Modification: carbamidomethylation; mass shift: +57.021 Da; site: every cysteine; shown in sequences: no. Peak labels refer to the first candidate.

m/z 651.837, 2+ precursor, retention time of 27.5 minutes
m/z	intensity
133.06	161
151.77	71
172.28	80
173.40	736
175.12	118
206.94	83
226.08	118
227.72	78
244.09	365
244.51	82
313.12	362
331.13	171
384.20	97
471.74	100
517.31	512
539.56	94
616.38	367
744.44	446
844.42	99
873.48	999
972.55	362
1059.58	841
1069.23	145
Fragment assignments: 175.12 -> y1 +R | 517.31 -> y5 | 616.38 -> y6 +V | 744.44 -> y7 +Q | 873.48 -> y8 +E | 972.55 -> y9 +V | 1059.58 -> y10 +S | 244.09 -> b2 +DQ | 331.13 -> b3 +S | 226.08 -> b2-H2O | 313.12 -> b3-H2O
Peptide matches:
* DQSVEQVGATLR (firm)
Formula: C53H91N17O21
Matched intensity: 72%
Bond coverage: 7 of 11
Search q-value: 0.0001
Protein: Ketol-acid reductoisomerase (NADP(+)) (ilvC, A0A0D8FW30)
Protein positions: 311-322
Protein's organism: Ferrimicrobium acidiphilum

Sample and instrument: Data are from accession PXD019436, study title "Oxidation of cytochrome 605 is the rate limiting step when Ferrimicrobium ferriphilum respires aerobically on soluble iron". Taxon: Ferrimicrobium acidiphilum DSM 19497. Enzymatic digestion was performed using trypsin. MS2 spectra: HCD, acquired on Orbitrap Fusion.